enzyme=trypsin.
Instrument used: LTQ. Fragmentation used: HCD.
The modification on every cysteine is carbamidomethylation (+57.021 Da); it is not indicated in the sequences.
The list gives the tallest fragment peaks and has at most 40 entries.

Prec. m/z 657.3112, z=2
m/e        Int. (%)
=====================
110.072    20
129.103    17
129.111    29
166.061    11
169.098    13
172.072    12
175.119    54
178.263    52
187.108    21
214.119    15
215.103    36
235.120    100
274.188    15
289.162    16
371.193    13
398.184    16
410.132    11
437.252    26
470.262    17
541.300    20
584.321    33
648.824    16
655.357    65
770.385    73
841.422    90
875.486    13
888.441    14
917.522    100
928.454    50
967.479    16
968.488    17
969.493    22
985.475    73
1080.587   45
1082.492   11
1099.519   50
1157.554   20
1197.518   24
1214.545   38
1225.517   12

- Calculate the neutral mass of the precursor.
  It comes to 1312.608 Da, via (m/z − 1.00728) × 2.

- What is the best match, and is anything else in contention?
  VDNGSADAFYVR (99%)

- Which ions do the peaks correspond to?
  172.072 → int(NG)
175.119 → y1
187.108 → a2
215.103 → b2
274.188 → y2
437.252 → y3
584.321 → y4
655.357 → y5
770.385 → y6
841.422 → y7
928.454 → y8
985.475 → y9
1082.492 → y10-NH3
1099.519 → y10
1197.518 → y11-NH3
1214.545 → y11

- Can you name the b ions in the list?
  b2.

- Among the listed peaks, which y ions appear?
  y1, y2, y3, y4, y5, y6, y7, y8, y9, y10 and y11.

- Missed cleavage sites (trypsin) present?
  Missed sites: 0.